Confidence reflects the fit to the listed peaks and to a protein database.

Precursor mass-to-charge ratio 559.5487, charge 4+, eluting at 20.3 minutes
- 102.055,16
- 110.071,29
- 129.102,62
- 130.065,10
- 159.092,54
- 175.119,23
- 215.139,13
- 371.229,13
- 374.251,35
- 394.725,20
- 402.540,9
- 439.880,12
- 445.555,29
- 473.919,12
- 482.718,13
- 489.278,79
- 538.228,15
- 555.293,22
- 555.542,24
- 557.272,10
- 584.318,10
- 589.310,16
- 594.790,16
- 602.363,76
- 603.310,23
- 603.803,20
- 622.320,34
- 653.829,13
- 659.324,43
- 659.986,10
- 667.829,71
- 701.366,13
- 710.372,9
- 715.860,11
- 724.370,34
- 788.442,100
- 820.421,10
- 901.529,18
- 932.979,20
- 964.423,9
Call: KLEPQTHAYHEIWLDAKR
Confidence: 0.99
Modified residues: none; Theoretical neutral mass: 2234.1596 Da; Share of listed intensity explained: 75%; Bond coverage: 11 of 17; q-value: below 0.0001; Protein's organism: Akkermansia muciniphila; Precursor neutral mass: 2234.166 Da; Order taken from the database: K1-E3, P4-Q5, T6-H7, A8-Y9, A16-K17
Peak assignments: 788.442 -> y6+ | 489.278 -> y4+ | 602.363 -> y5+ | 667.829 -> b11++ | 159.092 -> immonium W | 374.251 -> y3+ | 622.320 -> y15+++ | 724.370 -> b12++ | 110.071 -> immonium H | 445.555 -> b11+++ | 555.542 -> precursor-NH3++++ 13C | 603.310 -> b10++ | 175.119 -> y1+ | 555.293 -> precursor-NH3++++ | 932.979 -> y15++ | 394.725 -> y6++ | 901.529 -> y7+ | 594.790 -> b10-NH3++ | 102.055 -> immonium E | 371.229 -> b3+ | 701.366 -> y11++ | 715.860 -> b12-NH3++ | 820.421 -> y13++ | 584.318 -> y9++ | 402.540 -> b10+++

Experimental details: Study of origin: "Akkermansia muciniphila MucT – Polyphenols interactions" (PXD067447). The sample material stems from Akkermansia muciniphila ATCC BAA-835. Sample conditions: strain: MucT (ATCC BAA-835); material: cells; medium: basal medium; treatment: vehicle control; time: 12 h. Cleavage enzyme: trypsin. Instrument used: Orbitrap Exploris 480. Fragmentation used: HCD.